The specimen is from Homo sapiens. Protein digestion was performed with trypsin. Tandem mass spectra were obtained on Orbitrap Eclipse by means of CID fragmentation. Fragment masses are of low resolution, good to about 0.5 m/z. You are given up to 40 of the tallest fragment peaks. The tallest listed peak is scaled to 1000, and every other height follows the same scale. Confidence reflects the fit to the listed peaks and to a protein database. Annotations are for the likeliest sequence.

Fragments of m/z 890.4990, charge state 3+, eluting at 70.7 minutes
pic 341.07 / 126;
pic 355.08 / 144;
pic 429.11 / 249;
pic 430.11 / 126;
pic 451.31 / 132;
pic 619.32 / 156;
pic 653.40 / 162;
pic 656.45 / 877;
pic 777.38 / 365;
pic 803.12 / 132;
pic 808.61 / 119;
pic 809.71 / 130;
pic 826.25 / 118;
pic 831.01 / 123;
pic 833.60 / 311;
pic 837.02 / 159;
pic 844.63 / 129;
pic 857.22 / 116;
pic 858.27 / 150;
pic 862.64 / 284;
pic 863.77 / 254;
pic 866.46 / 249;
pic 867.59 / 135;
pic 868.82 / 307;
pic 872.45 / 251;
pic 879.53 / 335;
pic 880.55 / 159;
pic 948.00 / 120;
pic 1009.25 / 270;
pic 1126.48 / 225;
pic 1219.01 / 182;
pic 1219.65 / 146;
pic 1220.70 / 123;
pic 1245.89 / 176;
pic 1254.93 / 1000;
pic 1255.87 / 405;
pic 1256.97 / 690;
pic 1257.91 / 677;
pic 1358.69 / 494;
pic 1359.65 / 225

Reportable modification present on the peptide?
Yes, namely a TMTpro tag on the N-terminus, a TMTpro tag on K10 and a TMTpro tag on K15.

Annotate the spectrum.
451.31 (y1+ +K[TMTpro]), 653.40 (y3+ +TT), 879.53 (y5+ +PE), 656.45 (y6++ +K[TMTpro]), 831.01 (y9++ +YAD), 948.00 (y11++ +SF), 1126.48 (y14++ +WGL), 1358.69 (b9+), 1009.25 (b12++ +K[TMTpro]PE), 880.55 (y5+ iso1), 1359.65 (b9+ iso1)

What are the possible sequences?
[TMTpro]-NWGLSFYADK[TMTpro]PETTK[TMTpro]
Certainty: confident, 99%
Alternatives: none found

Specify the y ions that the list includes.
y1, y3, y5, y6, y9, y11 and y14.

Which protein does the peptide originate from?
Alpha-1-acid glycoprotein 2 (ORM2, P19652), residues 139 to 153.